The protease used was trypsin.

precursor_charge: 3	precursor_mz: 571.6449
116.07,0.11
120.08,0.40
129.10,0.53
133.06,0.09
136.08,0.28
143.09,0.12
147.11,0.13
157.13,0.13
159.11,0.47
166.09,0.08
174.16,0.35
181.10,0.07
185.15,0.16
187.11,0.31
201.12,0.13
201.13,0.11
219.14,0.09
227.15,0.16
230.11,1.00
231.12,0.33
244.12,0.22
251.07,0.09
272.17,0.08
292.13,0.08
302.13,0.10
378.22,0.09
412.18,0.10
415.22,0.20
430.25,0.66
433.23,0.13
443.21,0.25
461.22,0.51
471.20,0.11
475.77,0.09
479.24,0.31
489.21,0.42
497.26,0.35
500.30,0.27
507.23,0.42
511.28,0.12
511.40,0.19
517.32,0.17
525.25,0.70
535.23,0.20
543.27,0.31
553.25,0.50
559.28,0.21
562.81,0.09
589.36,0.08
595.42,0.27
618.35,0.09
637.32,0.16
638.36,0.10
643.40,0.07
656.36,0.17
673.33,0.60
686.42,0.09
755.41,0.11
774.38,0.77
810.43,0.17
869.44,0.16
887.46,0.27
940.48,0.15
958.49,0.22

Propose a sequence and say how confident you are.
QDSVLLVALTNEPSAR
Probability: 99%

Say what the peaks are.
430.25 → y4
559.28 → y5
673.33 → y6
774.38 → y7
887.46 → y8
958.49 → y9
656.36 → b6
869.44 → y8-H2O
940.48 → y9-H2O
412.18 → b4-H2O
638.36 → b6-H2O
302.13 → int(DSV)

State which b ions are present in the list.
b6.

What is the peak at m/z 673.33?
Assignment for m/z 673.33: y6, i.e. the last 6 residues (NEPSAR), charge 1+.